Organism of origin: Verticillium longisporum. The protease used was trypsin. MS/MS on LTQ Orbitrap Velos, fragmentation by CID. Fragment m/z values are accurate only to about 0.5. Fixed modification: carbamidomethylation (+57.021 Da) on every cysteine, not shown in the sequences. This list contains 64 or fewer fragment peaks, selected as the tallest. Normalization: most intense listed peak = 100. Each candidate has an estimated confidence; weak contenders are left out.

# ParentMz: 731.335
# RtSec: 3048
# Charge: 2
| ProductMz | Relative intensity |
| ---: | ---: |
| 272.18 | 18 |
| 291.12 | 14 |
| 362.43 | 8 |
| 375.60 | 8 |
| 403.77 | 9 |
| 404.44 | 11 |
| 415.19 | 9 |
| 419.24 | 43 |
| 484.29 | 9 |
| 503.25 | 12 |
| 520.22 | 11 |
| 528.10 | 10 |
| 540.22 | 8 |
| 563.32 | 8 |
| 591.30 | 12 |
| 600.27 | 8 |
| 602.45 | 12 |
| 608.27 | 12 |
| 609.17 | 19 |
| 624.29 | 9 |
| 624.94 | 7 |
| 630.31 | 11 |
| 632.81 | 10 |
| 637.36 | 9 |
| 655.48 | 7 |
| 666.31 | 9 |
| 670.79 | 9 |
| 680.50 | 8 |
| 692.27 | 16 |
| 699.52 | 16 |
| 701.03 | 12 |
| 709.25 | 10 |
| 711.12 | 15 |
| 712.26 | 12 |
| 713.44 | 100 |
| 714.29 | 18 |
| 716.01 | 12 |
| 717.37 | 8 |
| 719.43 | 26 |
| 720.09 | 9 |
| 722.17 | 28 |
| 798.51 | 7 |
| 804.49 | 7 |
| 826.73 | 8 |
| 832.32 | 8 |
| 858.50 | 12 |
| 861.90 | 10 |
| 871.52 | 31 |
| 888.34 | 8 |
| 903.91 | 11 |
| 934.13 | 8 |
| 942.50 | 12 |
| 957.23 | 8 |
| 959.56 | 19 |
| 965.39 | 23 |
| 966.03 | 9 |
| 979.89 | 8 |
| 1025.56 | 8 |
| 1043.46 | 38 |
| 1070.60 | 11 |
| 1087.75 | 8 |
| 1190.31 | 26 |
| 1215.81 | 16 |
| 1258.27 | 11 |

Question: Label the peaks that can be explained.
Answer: y3 at 419.24; b8 at 1043.46; y6 at 871.52; precursor-18^2 at 722.17; b9 at 1190.31; y2 at 272.18; y5 at 711.12; y7 at 942.50; b5 at 591.30; b4 at 520.22; b8-18 at 1025.56

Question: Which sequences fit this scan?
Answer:
  GWYLACEYFPR (confidence 99%)

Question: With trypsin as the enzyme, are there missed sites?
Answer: Zero.

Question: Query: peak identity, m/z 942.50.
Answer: That's y7 at m/z 942.50, in other words the last 7 residues (ACEYFPR), charge 1+.